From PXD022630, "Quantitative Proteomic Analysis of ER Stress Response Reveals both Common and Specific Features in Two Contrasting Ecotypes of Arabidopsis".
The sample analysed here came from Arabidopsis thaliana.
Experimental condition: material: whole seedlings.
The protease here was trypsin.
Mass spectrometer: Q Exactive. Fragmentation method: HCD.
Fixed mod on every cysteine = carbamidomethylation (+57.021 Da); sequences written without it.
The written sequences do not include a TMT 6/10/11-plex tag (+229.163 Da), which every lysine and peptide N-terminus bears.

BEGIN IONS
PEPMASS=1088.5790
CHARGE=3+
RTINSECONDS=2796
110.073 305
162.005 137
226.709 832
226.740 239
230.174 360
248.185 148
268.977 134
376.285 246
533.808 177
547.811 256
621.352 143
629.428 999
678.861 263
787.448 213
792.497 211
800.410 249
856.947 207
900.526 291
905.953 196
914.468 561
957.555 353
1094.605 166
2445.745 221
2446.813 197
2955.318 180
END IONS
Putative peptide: AIVCNIGHFDNEIDMLGLETYPGVK (confidence 99%)
Formula: C140[13C]8H233N33[15N]2O43S2
Intensity explained: 69%
Peptide ends: one end was not made by the enzyme
Order not shown by the fragments: A1-N5, N11-E12, M15-T20, P22-V24
Annotated peaks: y4 at 629.428 | b14 2+ at 914.468 | tag ion at 230.174 | b7 at 957.555 | immonium H at 110.073 | b6 at 900.526 | b10 2+ at 678.861 | b8 2+ at 547.811 | b12 2+ at 800.410 | y1 at 376.285 | b5 at 787.448 | y5 at 792.497 | b13 2+ at 856.947 | b14-NH3 2+ at 905.953 | b8 at 1094.605 | b9 2+ at 621.352